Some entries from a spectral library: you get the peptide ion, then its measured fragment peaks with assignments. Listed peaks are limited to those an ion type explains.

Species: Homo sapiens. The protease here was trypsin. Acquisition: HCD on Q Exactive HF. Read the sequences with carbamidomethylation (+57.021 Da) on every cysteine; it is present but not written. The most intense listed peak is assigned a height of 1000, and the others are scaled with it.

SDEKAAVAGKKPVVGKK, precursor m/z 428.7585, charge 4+
129.102 [1000] = y1-H2O
130.087 [79] = y1-NH3
147.113 [152] = y1
175.072 [106] = a2
186.123 [226] = GK internal
197.128 [43] = PV internal
203.066 [151] = b2
257.197 [50] = y2-H2O
314.216 [97] = y6++
332.229 [135] = y3
337.896 [80] = y10+++
385.254 [46] = AGKK internal
400.219 [40] = EKAA internal
431.297 [175] = y4
460.204 [46] = b4
460.974 [41] = y14+++
470.819 [221] = y9++
481.311 [58] = PVVGK internal
506.338 [479] = y10++
513.229 [92] = b5-H2O
531.239 [128] = b5
542.335 [71] = y16+++
555.872 [86] = y11++
584.268 [44] = b6-H2O
591.392 [59] = y12++
602.279 [442] = b6
626.905 [81] = y13++
627.417 [462] = y6
701.346 [117] = b7
Estimated probability: 0.99

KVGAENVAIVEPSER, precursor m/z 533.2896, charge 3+
175.120 [311] = y1
349.695 [113] = b7++
471.226 [165] = y4-NH3
488.246 [1000] = y4
599.317 [412] = b6
617.292 [421] = y5
698.379 [298] = b7
716.362 [612] = y6
769.417 [529] = b8
829.436 [310] = y7
882.504 [289] = b9
Estimated probability: 0.99

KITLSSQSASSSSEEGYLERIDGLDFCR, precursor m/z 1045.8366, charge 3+
215.138 [89] = IT internal
242.187 [199] = b2
343.234 [154] = b3
428.324 [191] = a4
456.320 [190] = b4
482.218 [672] = y3
515.356 [86] = a5
543.350 [146] = b5
597.240 [81] = y4
767.353 [778] = y6
807.391 [284] = y13++
871.910 [216] = b17++
882.374 [95] = y7
1023.468 [127] = y17++
1039.831 [196] = precursor-H2O+++
1040.172 [409] = precursor-NH3+++
1066.975 [245] = y18++
1110.501 [408] = y19++
1185.077 [163] = b22++
1189.535 [785] = y21++
1245.037 [105] = y22-NH3++
1253.560 [300] = y22++
1288.568 [121] = y23-NH3++
1297.081 [566] = y23++
1297.585 [1000] = y23++ 13C
1327.637 [235] = b25++
1332.083 [137] = y24-NH3++
1340.597 [936] = y24++
1439.150 [214] = y26-NH3++
1447.660 [952] = y26++
1495.692 [131] = y27-NH3++
1504.212 [232] = y27++
Estimated probability: 0.99

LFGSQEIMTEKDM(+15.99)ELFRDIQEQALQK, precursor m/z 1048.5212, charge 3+
233.165 [823] = a2
257.161 [248] = y2-H2O
258.145 [389] = y2-NH3
261.160 [368] = b2
275.172 [386] = y2
388.254 [220] = y3
402.163 [205] = GSQE internal
459.297 [284] = y4
515.254 [150] = b5-H2O
662.311 [283] = b6
716.397 [168] = y6
775.390 [173] = b7
940.463 [500] = y15++
942.788 [156] = y23+++
961.801 [688] = y24+++
989.486 [208] = b9-H2O
1004.503 [224] = y16++
1010.831 [470] = y25+++
1027.192 [1000] = precursor-CH4SO+++
1042.519 [334] = precursor-H2O+++
1069.040 [174] = y17++
1087.556 [372] = y18-CH4SO++
1119.557 [449] = y18++
1185.087 [923] = y19++
1209.617 [333] = y20-CH4SO++
1241.620 [747] = y20++
1274.135 [214] = y21-CH4SO++
1306.146 [440] = y21++
1361.667 [153] = b12-H2O
1370.153 [249] = y22++
1378.654 [450] = b23++
1410.200 [266] = y24-CH4SO++
1433.657 [148] = y24-NH3++
1442.194 [592] = y24++
Estimated probability: 0.99

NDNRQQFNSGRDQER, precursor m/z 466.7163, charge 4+
175.119 [242] = y1
202.083 [114] = a2
213.052 [78] = b2-NH3
230.077 [58] = b2
380.688 [164] = y6++
424.204 [423] = y7++
432.222 [160] = y3
472.713 [309] = y8-NH3++
481.227 [1000] = y8++
507.583 [98] = y12+++
545.599 [639] = y13+++
547.252 [79] = y4
554.762 [508] = y9++
583.940 [285] = y14+++
584.272 [433] = y14+++ 13C
618.791 [122] = y10++
628.278 [71] = b5
739.311 [61] = b6-NH3
Estimated probability: 0.99